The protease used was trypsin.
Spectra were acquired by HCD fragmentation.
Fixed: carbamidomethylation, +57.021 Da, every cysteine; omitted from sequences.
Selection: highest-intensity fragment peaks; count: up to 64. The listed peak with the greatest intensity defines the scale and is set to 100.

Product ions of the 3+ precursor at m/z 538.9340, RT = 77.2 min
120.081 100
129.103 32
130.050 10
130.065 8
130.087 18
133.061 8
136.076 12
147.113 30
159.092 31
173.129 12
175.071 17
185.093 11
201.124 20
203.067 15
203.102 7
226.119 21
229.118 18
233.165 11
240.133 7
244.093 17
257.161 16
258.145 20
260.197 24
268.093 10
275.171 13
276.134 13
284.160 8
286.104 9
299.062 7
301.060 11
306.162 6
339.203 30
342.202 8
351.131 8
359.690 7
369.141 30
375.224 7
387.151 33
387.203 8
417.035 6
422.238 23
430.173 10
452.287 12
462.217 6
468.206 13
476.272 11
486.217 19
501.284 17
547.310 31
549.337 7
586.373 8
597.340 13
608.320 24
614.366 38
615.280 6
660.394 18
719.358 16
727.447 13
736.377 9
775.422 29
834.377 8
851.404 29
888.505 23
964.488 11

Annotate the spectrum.
147.113 (y1 +K) | 275.171 (y2 +Q) | 422.238 (y3 +F) | 608.320 (y4 +W) | 736.377 (y5 +Q) | 851.404 (y6 +D) | 964.488 (y7 +L) | 203.067 (b2 +DS) | 129.103 (y1-H2O) | 130.087 (y1-NH3) | 257.161 (y2-H2O) | 258.145 (y2-NH3) | 719.358 (y5-NH3) | 834.377 (y6-NH3) | 286.104 (b3-H2O) | 387.151 (b4-H2O) | 486.217 (b5-H2O) | 175.071 (a2) | 430.173 (internal DQW) | 120.081 (Imm-F) | 159.092 (Imm-W)

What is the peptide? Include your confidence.
DSTTVFLDQWFQK
Probability: 99%
Apparently also in the isolation window: KFPQLILDLATDLK (3+, m/z 538.99): 260.197 (y2) | 375.224 (y3) | 476.272 (y4) | 501.284 (b4) | 547.310 (y5) | 614.366 (b5) | 660.394 (y6) | 727.447 (b6) | 775.422 (y7) | 888.505 (y8)